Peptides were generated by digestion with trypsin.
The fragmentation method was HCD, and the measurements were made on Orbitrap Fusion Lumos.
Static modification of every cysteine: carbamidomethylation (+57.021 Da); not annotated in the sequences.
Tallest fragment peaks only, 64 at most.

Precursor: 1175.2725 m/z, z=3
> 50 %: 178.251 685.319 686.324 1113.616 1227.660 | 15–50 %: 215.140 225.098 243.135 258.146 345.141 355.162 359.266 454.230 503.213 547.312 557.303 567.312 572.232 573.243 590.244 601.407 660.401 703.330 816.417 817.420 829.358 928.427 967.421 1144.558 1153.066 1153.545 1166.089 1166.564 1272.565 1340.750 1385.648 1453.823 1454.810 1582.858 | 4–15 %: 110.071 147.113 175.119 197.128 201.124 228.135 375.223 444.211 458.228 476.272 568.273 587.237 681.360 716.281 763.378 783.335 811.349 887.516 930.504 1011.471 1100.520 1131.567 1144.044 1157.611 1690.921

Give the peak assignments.
ion	m/z
y1 +K	147.113
y3 +VE	375.223
y4 +T	476.272
y5 +A	547.312
y6 +I	660.401
y8 +QV	887.516
y10 +PE	1113.616
y10^2+	557.303
y11 +N	1227.660
y12 +L	1340.750
y13 +I	1453.823
y14 +E	1582.858
b2 +IE	243.135
b8	829.358
b9 +V	928.427
b11 +TA	1100.520
b13 +GD	1272.565
b14 +I	1385.648
y2-H2O	258.146
b8-H2O	811.349
b10-H2O	1011.471
a2	215.140
internal TAGD	345.141
internal PEQ	355.162
internal LNPE	454.230
internal PEQVI	567.312

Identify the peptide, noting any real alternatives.
1. IEADDEGVVTAGDIITGADVEILNPEQVIATVEK (prob. 99%)

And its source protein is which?
DNA-directed RNA polymerase subunit alpha (rpoA, Q2RFS6), residues 97 to 130; the same sequence is also encoded elsewhere (other genes: 1).

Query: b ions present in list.
b2, b8, b9, b11, b13 and b14.

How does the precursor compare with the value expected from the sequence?
That is an error of +3.6 ppm, since the calculated m/z is 1175.2682.